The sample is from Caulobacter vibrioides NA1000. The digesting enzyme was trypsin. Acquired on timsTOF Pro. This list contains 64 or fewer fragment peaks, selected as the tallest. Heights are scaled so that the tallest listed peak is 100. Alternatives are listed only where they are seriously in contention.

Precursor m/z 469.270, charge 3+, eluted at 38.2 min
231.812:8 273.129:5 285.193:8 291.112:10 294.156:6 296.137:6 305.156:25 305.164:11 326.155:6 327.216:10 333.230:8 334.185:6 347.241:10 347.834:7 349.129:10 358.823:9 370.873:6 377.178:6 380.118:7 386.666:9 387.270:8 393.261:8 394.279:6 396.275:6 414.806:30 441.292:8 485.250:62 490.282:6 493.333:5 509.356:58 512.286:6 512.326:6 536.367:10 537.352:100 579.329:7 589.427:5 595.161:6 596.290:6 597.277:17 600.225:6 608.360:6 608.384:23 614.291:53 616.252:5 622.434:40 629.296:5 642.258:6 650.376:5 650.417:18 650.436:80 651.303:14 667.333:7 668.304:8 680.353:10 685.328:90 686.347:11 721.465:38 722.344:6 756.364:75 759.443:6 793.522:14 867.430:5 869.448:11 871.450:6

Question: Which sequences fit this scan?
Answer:
1. IRGPIIAAEYFR - 0.99

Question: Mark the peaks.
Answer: b3 = 327.216 | y3 = 485.250 | a5 = 509.356 | b5 = 537.352 | y4 = 614.291 | a6 = 622.434 | b6 = 650.436 | y5-NH3 = 668.304 | y5 = 685.328 | b7 = 721.465 | y6 = 756.364 | y7 = 869.448

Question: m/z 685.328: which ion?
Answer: You are looking at y5 at m/z 685.328, which corresponds to the last 5 residues (AEYFR), charge 1+.